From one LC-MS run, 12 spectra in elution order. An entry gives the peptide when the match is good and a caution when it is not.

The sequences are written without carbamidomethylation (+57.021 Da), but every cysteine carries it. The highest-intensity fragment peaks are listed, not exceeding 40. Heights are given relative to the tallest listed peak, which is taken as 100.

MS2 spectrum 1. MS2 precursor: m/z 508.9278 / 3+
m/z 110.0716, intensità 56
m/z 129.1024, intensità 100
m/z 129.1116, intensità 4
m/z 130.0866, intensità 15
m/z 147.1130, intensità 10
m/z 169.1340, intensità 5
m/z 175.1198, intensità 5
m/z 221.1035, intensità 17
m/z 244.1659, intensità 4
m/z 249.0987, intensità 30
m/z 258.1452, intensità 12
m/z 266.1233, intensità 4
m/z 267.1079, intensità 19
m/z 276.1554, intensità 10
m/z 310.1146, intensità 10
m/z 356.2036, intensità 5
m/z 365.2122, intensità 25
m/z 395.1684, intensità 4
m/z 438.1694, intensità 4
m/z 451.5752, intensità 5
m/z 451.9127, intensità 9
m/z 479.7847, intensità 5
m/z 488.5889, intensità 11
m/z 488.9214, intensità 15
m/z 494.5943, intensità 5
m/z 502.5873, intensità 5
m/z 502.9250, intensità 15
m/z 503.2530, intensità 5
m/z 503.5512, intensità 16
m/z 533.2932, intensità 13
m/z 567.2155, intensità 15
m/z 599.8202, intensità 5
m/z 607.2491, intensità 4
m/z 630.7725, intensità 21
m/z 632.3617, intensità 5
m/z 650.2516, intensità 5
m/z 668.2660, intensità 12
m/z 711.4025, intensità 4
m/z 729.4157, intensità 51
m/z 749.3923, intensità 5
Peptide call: (carb)-EHQETKPVKEEK
Est. probability: 0.99
Theoretical neutral mass: 1523.7580 Da | Backbone bonds with an ion: 10 of 11
Explained peaks: 147.1130 y1+ | 276.1554 y2+ | 533.2932 y4+ | 632.3617 y5+ | 729.4157 y6+ | 365.2122 y6++ | 479.7847 y8++ | 451.5752 y11+++ | 310.1146 b2+ | 438.1694 b3+ | 567.2155 b4+ | 668.2660 b5+ | 129.1024 y1-H2O+ | 130.0866 y1-NH3+ | 258.1452 y2-H2O+ | 711.4025 y6-H2O+ | 356.2036 y6-H2O++ | 599.8202 y10-NH3++ | 650.2516 b5-H2O+ | 502.9250 precursor-H2O+++ | 503.2530 precursor-NH3+++ | 266.1233 internal HQ | 395.1684 internal HQE | 110.0716 immonium H

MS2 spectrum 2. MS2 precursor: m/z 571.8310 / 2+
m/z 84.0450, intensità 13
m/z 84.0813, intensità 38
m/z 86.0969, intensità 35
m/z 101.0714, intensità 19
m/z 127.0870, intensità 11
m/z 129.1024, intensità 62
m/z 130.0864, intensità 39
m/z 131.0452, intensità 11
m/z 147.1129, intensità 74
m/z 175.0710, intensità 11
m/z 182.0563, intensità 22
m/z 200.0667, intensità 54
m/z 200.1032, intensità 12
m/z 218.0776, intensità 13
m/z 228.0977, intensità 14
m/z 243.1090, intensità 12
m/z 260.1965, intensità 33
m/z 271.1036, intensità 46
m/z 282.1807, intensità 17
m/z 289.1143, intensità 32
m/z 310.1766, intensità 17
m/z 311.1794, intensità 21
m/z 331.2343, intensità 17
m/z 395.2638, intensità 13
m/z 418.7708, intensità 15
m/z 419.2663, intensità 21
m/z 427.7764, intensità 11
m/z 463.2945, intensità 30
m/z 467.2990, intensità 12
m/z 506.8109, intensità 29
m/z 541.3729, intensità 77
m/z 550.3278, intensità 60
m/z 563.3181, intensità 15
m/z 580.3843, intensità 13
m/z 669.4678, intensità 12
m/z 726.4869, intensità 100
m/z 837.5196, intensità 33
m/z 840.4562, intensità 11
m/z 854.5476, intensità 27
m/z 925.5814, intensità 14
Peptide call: (carb)-SSAQGKPLALK
Est. probability: 0.99
Theoretical neutral mass: 1141.6455 Da | Backbone bonds with an ion: 9 of 10
Explained peaks: 147.1129 y1+ | 260.1965 y2+ | 331.2343 y3+ | 541.3729 y5+ | 669.4678 y6+ | 726.4869 y7+ | 854.5476 y8+ | 427.7764 y8++ | 925.5814 y9+ | 463.2945 y9++ | 506.8109 y10++ | 131.0452 b1+ | 218.0776 b2+ | 289.1143 b3+ | 129.1024 y1-H2O+ | 130.0864 y1-NH3+ | 837.5196 y8-NH3+ | 419.2663 y8-NH3++ | 200.0667 b2-H2O+ | 271.1036 b3-H2O+ | 563.3181 precursor-NH3++ | 200.1032 internal AQ | 282.1807 internal PLA | 395.2638 internal PLAL | 84.0450 immonium Q-NH3 | 84.0813 immonium K-NH3 | 86.0969 immonium L/I | 101.0714 immonium Q

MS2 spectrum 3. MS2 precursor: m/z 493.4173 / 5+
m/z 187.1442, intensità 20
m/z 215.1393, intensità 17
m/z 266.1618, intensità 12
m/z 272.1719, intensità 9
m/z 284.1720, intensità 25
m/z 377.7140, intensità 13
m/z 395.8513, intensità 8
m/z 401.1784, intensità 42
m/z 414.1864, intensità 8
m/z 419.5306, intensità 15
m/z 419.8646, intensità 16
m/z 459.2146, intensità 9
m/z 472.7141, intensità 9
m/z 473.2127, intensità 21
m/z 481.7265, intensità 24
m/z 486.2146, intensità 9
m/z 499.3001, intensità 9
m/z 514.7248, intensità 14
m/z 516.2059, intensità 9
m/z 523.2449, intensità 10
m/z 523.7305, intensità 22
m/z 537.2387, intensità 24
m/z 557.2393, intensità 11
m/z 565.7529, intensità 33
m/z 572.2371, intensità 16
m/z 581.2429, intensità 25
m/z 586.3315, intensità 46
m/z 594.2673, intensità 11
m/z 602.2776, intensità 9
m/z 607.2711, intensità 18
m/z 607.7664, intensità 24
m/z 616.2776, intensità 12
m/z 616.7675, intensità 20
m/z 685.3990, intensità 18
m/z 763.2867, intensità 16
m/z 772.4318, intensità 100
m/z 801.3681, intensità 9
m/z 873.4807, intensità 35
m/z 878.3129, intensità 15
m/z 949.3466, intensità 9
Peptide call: REDDRSWQGTADGGMMDRDHK
Est. probability: 0.99
Theoretical neutral mass: 2462.0452 Da | Backbone bonds with an ion: 10 of 20
Explained peaks: 284.1720 y2+ | 801.3681 y6+ | 523.7305 y9++ | 581.2429 y10++ | 616.7675 y11++ | 401.1784 b3+ | 516.2059 b4+ | 473.2127 b7++ | 537.2387 b8++ | 565.7529 b9++ | 616.2776 b10++ | 266.1618 y2-H2O+ | 486.2146 y8-H2O++ | 514.7248 y9-H2O++ | 572.2371 y10-H2O++ | 557.2393 b9-NH3++ | 607.2711 b10-H2O++ | 607.7664 b10-NH3++

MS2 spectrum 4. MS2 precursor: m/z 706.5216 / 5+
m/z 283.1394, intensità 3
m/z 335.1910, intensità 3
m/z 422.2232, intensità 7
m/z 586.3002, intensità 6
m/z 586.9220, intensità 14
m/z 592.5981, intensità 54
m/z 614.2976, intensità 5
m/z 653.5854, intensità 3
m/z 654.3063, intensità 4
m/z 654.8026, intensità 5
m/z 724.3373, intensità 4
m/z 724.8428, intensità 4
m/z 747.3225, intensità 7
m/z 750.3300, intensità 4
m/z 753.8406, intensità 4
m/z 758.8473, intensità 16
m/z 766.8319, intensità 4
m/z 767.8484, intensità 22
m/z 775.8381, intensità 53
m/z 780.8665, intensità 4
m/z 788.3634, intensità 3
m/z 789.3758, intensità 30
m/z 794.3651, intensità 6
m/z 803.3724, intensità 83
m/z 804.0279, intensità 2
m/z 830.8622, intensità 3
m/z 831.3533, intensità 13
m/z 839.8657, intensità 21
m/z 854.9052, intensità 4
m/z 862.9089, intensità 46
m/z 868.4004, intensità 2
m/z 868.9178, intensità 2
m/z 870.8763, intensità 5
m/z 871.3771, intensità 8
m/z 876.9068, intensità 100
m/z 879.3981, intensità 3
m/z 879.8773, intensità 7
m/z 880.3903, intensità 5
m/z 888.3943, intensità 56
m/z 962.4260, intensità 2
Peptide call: NLSRDNRQENYGSAFPQGGENRNENEESTSK picked at isotope +1
Est. probability: 0.90
Theoretical neutral mass: 3526.5694 Da | Backbone bonds with an ion: 13 of 30
Explained peaks: 335.1910 y3+ | 422.2232 y4+ | 794.3651 y7+ | 654.3063 y11++ | 747.3225 y13++ | 775.8381 y14++ | 839.8657 y15++ | 888.3943 y16++ | 592.5981 y16+++ | 586.3002 b5+ | 614.2976 b10++ | 724.3373 b12++ | 767.8484 b13++ | 803.3724 b14++ | 876.9068 b15++ | 766.8319 y14-H2O++ | 830.8622 y15-H2O++ | 831.3533 y15-NH3++ | 879.3981 y16-H2O++ | 879.8773 y16-NH3++ | 758.8473 b13-H2O++ | 868.4004 b15-NH3++ | 283.1394 internal PQG | 654.8026 y11++ isotope | 724.8428 b12++ isotope

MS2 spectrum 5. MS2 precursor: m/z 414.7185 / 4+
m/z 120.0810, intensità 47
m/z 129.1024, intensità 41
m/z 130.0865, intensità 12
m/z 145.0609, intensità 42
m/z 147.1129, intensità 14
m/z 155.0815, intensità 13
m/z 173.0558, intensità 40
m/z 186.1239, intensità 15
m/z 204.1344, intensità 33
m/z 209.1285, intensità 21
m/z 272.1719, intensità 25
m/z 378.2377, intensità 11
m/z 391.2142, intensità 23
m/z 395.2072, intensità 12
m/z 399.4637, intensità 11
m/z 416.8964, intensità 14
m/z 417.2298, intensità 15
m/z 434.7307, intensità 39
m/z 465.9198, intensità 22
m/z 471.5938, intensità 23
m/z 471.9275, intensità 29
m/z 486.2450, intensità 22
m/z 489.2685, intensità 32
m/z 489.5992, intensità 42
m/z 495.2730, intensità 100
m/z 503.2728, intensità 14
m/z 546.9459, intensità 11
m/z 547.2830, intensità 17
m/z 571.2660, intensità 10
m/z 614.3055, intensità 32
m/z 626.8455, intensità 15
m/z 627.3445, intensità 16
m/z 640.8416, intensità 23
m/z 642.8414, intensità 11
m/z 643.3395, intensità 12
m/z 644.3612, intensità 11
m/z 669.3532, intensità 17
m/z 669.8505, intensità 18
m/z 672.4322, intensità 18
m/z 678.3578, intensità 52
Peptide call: (carb)-EAFRQLSHRFHGK
Est. probability: 0.99
Theoretical neutral mass: 1654.8441 Da | Backbone bonds with an ion: 7 of 12
Explained peaks: 147.1129 y1+ | 204.1344 y2+ | 644.3612 y5+ | 391.2142 y6++ | 434.7307 y7++ | 471.5938 y11+++ | 495.2730 y12+++ | 173.0558 b1+ | 129.1024 y1-H2O+ | 130.0865 y1-NH3+ | 186.1239 y2-H2O+ | 145.0609 a1+ | 503.2728 internal AFRQ | 120.0810 immonium F | 471.9275 y11+++ isotope

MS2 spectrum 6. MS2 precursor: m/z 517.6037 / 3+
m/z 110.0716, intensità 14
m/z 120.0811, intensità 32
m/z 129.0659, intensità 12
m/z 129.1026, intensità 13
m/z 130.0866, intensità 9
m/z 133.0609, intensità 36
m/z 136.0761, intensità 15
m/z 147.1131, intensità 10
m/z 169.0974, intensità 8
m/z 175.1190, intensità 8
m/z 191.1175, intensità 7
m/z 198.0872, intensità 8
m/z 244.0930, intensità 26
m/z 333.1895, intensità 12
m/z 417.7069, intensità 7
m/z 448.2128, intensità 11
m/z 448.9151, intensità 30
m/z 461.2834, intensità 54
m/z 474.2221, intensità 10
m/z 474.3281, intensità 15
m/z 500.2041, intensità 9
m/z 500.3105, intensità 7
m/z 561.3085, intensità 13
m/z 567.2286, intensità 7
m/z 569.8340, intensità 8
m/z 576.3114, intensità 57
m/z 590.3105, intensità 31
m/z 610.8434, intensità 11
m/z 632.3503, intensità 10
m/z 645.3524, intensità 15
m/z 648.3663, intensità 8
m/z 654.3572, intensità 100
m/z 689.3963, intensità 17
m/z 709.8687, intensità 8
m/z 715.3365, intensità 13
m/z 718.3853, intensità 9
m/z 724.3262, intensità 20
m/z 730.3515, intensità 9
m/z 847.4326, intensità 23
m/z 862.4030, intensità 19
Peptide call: N(deam)QSVREFLDGTRK
Est. probability: 0.90
Other contenders: NQ(deam)SVREFLDGTRK (0.05)
Theoretical neutral mass: 1549.7849 Da | Backbone bonds with an ion: 9 of 12
Explained peaks for the first candidate: 147.1131 y1+ | 461.2834 y4+ | 576.3114 y5+ | 689.3963 y6+ | 561.3085 y9++ | 610.8434 y10++ | 654.3572 y11++ | 718.3853 y12++ | 244.0930 b2+ | 715.3365 b6+ | 862.4030 b7+ | 129.1026 y1-H2O+ | 130.0866 y1-NH3+ | 645.3524 y11-H2O++ | 709.8687 y12-NH3++ | 120.0811 immonium F

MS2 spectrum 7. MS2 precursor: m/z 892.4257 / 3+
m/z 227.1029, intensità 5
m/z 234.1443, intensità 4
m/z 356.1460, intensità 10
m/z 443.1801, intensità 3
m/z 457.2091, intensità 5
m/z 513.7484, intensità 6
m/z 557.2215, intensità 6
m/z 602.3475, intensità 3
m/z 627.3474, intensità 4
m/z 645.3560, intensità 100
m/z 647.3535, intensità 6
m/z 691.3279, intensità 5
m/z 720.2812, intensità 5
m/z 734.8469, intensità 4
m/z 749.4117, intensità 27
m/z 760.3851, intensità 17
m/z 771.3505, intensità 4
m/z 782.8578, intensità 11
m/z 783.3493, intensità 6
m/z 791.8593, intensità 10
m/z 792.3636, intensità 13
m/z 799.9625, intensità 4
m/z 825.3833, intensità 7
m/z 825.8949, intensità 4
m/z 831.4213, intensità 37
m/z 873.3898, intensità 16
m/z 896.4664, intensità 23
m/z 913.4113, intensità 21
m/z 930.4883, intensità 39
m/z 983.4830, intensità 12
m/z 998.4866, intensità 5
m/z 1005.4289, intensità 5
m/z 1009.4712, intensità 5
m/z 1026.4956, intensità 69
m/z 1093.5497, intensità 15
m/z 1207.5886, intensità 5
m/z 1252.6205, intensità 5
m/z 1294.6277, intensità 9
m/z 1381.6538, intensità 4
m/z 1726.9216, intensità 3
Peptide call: (carb)-TTSHTRGEIPEESNYVADPGGSLSK
Est. probability: 0.90
Theoretical neutral mass: 2674.2471 Da | Backbone bonds with an ion: 10 of 24
Explained peaks: 234.1443 y2+ | 645.3560 y7+ | 760.3851 y8+ | 831.4213 y9+ | 930.4883 y10+ | 1093.5497 y11+ | 1207.5886 y12+ | 1294.6277 y13+ | 825.3833 y16++ | 913.4113 b8+ | 457.2091 b8++ | 1026.4956 b9+ | 513.7484 b9++ | 691.3279 b12++ | 791.8593 b14++ | 873.3898 b15++ | 627.3474 y7-H2O+ | 1009.4712 b9-NH3+ | 782.8578 b14-H2O++ | 783.3493 b14-NH3++ | 227.1029 internal PE | 356.1460 internal PEE | 443.1801 internal PEES | 557.2215 internal PEESN | 720.2812 internal PEESNY | 792.3636 b14++ isotope

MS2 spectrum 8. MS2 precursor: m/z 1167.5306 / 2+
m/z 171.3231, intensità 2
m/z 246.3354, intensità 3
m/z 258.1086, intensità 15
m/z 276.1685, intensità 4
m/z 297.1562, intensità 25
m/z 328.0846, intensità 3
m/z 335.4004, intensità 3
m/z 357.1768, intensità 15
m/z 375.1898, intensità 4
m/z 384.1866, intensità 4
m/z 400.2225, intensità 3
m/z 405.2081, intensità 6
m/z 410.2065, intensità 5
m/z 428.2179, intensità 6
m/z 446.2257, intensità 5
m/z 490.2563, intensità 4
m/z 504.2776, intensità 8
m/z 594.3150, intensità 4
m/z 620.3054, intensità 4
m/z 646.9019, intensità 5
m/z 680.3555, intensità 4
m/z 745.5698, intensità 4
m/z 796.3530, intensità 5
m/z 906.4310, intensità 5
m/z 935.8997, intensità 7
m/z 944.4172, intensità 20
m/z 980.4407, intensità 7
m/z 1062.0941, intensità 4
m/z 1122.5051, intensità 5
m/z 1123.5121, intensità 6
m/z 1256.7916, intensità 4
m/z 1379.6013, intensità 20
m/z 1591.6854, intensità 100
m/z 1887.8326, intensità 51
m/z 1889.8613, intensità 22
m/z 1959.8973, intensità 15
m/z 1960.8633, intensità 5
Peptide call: SSTVAPAQPDGAESEWTDVETR picked at isotope +1
Est. probability: 0.90
Theoretical neutral mass: 2332.0455 Da | Backbone bonds with an ion: 10 of 21
Explained peaks: 276.1685 y2+ | 405.2081 y3+ | 504.2776 y4+ | 906.4310 y7+ | 1122.5051 y9+ | 1379.6013 y12+ | 1591.6854 y14+ | 796.3530 y14++ | 1887.8326 y17+ | 944.4172 y17++ | 1123.5121 y21++ | 375.1898 b4+ | 446.2257 b5+ | 935.8997 y17-NH3++ | 258.1086 b3-H2O+ | 357.1768 b4-H2O+ | 428.2179 b5-H2O+ | 297.1562 internal PAQ

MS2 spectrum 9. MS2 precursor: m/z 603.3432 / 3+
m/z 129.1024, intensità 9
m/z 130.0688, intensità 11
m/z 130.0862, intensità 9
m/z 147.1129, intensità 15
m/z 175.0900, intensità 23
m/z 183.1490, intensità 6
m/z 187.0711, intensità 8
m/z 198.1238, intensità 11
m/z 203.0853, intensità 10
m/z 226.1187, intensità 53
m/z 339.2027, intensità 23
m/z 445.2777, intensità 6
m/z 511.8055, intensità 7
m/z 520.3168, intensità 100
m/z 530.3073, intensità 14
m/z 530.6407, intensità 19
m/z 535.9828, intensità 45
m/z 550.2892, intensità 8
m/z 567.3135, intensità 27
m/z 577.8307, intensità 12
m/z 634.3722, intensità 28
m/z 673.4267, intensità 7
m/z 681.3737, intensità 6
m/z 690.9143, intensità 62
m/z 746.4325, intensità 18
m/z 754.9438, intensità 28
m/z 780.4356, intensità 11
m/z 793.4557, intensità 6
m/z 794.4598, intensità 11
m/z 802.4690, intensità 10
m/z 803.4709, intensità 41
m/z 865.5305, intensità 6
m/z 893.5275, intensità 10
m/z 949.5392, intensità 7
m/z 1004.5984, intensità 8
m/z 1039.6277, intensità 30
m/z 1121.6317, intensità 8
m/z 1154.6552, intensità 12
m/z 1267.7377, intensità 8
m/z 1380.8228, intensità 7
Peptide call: MAPQLIDPVRLEQGIK
Est. probability: 0.99
Theoretical neutral mass: 1807.0026 Da | Backbone bonds with an ion: 8 of 15
Explained peaks: 147.1129 y1+ | 445.2777 y4+ | 1039.6277 y9+ | 520.3168 y9++ | 1154.6552 y10+ | 577.8307 y10++ | 1267.7377 y11+ | 634.3722 y11++ | 1380.8228 y12+ | 690.9143 y12++ | 754.9438 y13++ | 803.4709 y14++ | 535.9828 y14+++ | 203.0853 b2+ | 129.1024 y1-H2O+ | 130.0862 y1-NH3+ | 511.8055 y9-NH3++ | 746.4325 y13-NH3++ | 794.4598 y14-H2O++ | 175.0900 a2+ | 198.1238 internal PQ-CO | 226.1187 internal PQ | 339.2027 internal PQL | 567.3135 internal PQLID

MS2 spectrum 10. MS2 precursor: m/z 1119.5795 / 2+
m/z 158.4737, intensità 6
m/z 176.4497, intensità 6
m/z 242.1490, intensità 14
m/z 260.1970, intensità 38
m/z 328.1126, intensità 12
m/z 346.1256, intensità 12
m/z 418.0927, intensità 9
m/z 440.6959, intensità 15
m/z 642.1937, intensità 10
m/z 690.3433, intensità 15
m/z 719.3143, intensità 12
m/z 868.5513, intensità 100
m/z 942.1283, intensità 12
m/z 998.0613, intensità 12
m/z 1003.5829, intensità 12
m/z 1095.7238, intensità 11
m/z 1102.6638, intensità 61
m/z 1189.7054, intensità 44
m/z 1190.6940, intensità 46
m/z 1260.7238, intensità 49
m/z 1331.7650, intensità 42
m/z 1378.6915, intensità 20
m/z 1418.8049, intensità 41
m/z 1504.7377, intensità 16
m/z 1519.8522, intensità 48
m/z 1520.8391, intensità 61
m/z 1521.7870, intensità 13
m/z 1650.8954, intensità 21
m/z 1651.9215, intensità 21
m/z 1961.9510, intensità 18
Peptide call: ESELQMTSAASPHPGLLLDLK picked at isotope +1
Est. probability: 0.90
Theoretical neutral mass: 2236.1409 Da | Backbone bonds with an ion: 10 of 20
Explained peaks: 260.1970 y2+ | 868.5513 y8+ | 1102.6638 y10+ | 1189.7054 y11+ | 1260.7238 y12+ | 1331.7650 y13+ | 1418.8049 y14+ | 1519.8522 y15+ | 1650.8954 y16+ | 346.1256 b3+ | 328.1126 b3-H2O+ | 242.1490 internal LQ

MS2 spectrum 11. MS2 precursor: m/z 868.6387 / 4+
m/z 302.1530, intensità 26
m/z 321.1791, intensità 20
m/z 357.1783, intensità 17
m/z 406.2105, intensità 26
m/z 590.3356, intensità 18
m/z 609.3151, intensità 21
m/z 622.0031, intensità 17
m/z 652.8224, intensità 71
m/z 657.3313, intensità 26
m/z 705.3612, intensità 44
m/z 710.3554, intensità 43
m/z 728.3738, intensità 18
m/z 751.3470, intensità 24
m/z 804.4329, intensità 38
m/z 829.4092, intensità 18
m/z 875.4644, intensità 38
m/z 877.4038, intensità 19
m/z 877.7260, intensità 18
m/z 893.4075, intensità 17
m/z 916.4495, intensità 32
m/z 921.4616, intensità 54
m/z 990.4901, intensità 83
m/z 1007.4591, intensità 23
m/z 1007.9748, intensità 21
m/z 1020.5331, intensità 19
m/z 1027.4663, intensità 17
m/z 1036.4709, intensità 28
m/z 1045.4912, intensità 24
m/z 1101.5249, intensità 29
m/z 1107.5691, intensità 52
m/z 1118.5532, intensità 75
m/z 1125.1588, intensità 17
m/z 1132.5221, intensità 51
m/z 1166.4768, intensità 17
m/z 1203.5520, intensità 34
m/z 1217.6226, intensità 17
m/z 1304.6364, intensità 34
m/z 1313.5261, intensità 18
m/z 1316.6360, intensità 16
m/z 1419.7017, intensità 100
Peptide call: (carb)-LAEEEDLFDSAHPEEGDLDLASESTAHAQSSK
Est. probability: 0.90
Theoretical neutral mass: 3470.5234 Da | Backbone bonds with an ion: 11 of 31
Explained peaks: 321.1791 y3+ | 657.3313 y6+ | 728.3738 y7+ | 829.4092 y8+ | 916.4495 y9+ | 1045.4912 y10+ | 1132.5221 y11+ | 1203.5520 y12+ | 1316.6360 y13+ | 1036.4709 y20++ | 357.1783 b3+ | 710.3554 y7-H2O+ | 406.2105 y8-H2O++ | 1027.4663 y10-H2O+

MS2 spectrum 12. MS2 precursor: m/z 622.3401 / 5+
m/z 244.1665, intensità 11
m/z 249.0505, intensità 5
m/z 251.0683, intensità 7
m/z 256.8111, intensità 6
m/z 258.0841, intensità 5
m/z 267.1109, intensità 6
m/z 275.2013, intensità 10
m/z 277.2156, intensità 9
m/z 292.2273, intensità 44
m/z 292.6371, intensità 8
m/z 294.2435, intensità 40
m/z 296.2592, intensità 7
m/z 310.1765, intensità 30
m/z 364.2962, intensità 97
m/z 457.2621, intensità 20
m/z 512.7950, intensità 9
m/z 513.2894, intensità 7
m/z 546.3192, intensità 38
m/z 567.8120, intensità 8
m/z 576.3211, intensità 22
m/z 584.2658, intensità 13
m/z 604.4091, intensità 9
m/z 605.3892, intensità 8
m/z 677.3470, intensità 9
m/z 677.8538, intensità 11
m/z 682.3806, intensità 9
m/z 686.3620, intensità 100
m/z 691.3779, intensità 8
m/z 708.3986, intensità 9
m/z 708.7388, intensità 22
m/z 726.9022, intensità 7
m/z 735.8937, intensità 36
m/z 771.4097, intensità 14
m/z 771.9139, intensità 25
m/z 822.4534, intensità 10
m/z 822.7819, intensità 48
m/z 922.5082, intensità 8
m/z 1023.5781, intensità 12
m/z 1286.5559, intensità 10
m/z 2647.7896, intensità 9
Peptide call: ATEQLVNDILRQALAVGYQTASHNRIPK picked at isotope +1
Est. probability: 0.80
Explained peaks: 244.1665 y2+ | 922.5082 y8+ | 1023.5781 y9+ | 576.3211 y10++ | 686.3620 y12++ | 735.8937 y13++ | 771.4097 y14++ | 708.3986 y19+++ | 822.4534 y22+++ | 691.3779 b12++ | 726.9022 b13++ | 567.8120 y10-NH3++ | 677.3470 y12-H2O++ | 677.8538 y12-NH3++ | 682.3806 b12-H2O++ | 708.7388 y19+++ isotope | 771.9139 y14++ isotope | 822.7819 y22+++ isotope

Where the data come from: Taxon: Homo sapiens. Experimental condition: strain: U2OS; treatment: hydroxyurea; time: 2 h; extract: His10-SUMO-2 conjugate purification (denaturing). The protease here was trypsin. Fragmented by HCD.